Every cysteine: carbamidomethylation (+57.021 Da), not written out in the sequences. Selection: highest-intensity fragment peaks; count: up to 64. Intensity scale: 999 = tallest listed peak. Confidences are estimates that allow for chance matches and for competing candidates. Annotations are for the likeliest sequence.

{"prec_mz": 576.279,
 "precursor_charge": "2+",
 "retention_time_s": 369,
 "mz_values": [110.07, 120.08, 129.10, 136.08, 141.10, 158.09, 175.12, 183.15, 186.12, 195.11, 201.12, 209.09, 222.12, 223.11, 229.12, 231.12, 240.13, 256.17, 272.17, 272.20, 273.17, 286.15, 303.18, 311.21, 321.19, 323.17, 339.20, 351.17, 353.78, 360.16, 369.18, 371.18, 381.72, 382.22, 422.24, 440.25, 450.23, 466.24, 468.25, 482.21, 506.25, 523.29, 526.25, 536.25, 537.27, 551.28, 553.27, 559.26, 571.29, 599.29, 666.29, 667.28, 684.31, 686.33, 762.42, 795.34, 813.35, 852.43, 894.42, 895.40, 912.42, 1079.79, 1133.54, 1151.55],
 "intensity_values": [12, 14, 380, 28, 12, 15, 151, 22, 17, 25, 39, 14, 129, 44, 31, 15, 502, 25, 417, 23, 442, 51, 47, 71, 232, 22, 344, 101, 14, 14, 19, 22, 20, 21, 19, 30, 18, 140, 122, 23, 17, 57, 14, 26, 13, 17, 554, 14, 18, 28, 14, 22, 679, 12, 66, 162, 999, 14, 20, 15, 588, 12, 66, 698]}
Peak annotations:
175.12: y1 +R
303.18: y2 +Q
466.24: y3 +Y
553.27: y4 +S
684.31: y5 +M
813.35: y6 +E
912.42: y7 +V
240.13: b2 +(pyro)-QK
339.20: b3 +V
468.25: b4 +E
599.29: b5 +M
158.09: y1-NH3
286.15: y2-NH3
536.25: y4-NH3
667.28: y5-NH3
795.34: y6-H2O
894.42: y7-H2O
222.12: b2-H2O
223.11: b2-NH3
321.19: b3-H2O
450.23: b4-H2O
311.21: a3
440.25: a4
571.29: a5
1151.55: parent
201.12: internal VE-CO
229.12: internal VE
360.16: internal VEM
136.08: imm(Y)
Sequence: (pyro)-QKVEMSYQR
Assignment confidence: 99%
Molecular formula: C49H78N14O16S | Explained intensity: 74% | Bond coverage: 7 of 8 | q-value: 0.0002

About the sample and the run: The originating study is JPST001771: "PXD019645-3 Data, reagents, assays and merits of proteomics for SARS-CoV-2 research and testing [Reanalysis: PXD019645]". Recorded for this sample: material: cells. Digestion: trypsin. The experiment used Orbitrap Fusion Lumos as its mass spectrometer.